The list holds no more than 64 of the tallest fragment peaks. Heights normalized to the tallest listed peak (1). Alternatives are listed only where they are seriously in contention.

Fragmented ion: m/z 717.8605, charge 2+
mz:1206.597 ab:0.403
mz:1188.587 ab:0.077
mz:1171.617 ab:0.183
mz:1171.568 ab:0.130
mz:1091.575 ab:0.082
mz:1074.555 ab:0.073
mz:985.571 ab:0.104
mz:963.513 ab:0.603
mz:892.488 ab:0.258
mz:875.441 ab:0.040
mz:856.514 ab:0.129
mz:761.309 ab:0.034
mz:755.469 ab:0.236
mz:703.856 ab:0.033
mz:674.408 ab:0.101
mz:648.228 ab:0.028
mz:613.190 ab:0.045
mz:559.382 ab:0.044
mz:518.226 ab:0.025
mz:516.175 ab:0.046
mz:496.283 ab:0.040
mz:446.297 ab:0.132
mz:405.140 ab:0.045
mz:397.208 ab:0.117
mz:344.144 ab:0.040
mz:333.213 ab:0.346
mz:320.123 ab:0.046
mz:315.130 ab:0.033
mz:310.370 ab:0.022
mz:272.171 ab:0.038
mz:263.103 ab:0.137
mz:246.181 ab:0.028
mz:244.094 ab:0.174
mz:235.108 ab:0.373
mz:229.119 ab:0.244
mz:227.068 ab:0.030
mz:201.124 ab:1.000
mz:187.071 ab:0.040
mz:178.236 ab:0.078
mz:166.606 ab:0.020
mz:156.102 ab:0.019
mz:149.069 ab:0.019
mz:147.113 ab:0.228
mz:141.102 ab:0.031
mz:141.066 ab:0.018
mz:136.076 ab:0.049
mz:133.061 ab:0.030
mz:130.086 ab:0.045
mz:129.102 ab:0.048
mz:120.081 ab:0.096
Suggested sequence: DIDQAW[Dioxidation]DLISVK 0.90
Mods: dioxidation on W6; Chemical formula: C63H99N15O23; Precursor mass error: +1.8 ppm; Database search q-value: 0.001; Residues the ladder does not order: D1-I2, A5-W6
Ions assigned: 147.113 -> y1, 246.181 -> y2, 333.213 -> y3, 446.297 -> y4, 559.382 -> y5, 674.408 -> y6, 963.513 -> y8, 1091.575 -> y9, 1206.597 -> y10, 229.119 -> b2, 344.144 -> b3, 761.309 -> b6, 129.102 -> y1-H2O, 130.086 -> y1-NH3, 875.441 -> y7-NH3, 1074.555 -> y9-NH3, 1188.587 -> y10-H2O, 201.124 -> a2, 244.094 -> int. DQ, 315.130 -> int. DQA, 405.140 -> int. AW[Dioxidation]D, 518.226 -> int. AW[Dioxidation]DL

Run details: The study's record names Spodoptera frugiperda and Trichoplusia ni. Experimental condition: strain: High Five; material: cells; extract: tryptic peptides, high pH reversed-phase prefractionated; method: MaxQuant Andromeda peak list, HCD FTMS. The peptides result from digestion with trypsin. These are deconvoluted peaks, so an ion of higher charge, the precursor included, can appear at its 1+ m/z.